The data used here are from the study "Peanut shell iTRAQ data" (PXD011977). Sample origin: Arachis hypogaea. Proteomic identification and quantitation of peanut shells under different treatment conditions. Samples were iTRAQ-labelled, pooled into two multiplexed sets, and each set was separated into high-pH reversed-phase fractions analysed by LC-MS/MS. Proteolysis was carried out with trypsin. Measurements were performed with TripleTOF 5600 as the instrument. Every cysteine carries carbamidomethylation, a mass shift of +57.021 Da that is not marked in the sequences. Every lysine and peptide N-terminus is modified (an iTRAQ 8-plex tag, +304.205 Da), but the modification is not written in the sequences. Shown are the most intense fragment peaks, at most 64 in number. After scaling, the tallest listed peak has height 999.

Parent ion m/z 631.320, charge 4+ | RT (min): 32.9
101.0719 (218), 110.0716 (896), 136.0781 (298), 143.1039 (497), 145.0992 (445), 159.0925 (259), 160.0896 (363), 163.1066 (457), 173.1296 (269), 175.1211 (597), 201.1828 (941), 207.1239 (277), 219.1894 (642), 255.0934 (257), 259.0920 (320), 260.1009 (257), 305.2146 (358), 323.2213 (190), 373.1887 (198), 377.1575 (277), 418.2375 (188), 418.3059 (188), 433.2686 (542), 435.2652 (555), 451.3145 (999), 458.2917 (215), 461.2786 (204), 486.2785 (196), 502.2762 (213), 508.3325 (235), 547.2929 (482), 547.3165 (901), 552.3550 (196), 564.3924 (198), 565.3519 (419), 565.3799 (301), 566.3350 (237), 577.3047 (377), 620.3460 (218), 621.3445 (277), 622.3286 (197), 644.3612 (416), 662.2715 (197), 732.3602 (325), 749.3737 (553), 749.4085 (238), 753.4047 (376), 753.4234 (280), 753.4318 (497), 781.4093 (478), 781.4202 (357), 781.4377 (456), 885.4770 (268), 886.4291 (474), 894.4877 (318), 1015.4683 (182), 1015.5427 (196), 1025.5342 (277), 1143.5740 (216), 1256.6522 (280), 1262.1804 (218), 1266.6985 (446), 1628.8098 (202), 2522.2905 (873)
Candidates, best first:
1) QNPHLMQLIQEHQADFLR: 0.99
Chemical formula: C104[13C]7H176N33[15N]O31S; Calculated mass: 2521.3167 Da; Bonds covered: 15 of 17; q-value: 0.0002; Protein match: DNA repair protein RAD23 (Ahy_A04g017094, A0A445D9W3); Location: 471-488; Organism: Arachis hypogaea; Measured neutral mass: 2521.251 Da; Stretches of unproven order: A14-D15, F16-L17
Matched peaks:
| m/z | ion |
|---|---|
| 101.0719 | imm(Q) |
| 110.0716 | imm(H) |
| 175.1211 | y1 |
| 305.2146 | tag ion |
| 373.1887 | internal-LMQ |
| 418.2375 | y3-NH3 |
| 433.2686 | b1 |
| 435.2652 | y3 |
| 486.2785 | internal-LMQL |
| 547.3165 | b2 |
| 577.3047 | b7²⁺ |
| 621.3445 | y5 |
| 644.3612 | b3 |
| 732.3602 | y6-NH3 |
| 749.4085 | y6 |
| 753.4234 | a4 |
| 781.4202 | b4 |
| 886.4291 | y7 |
| 894.4877 | b5 |
| 1015.4683 | y8 |
| 1025.5342 | b6 |
| 1143.5740 | y9 |
| 1256.6522 | y10 |
| 1266.6985 | b8 |
| 1628.8098 | y13 |
| 2522.2905 | precursor |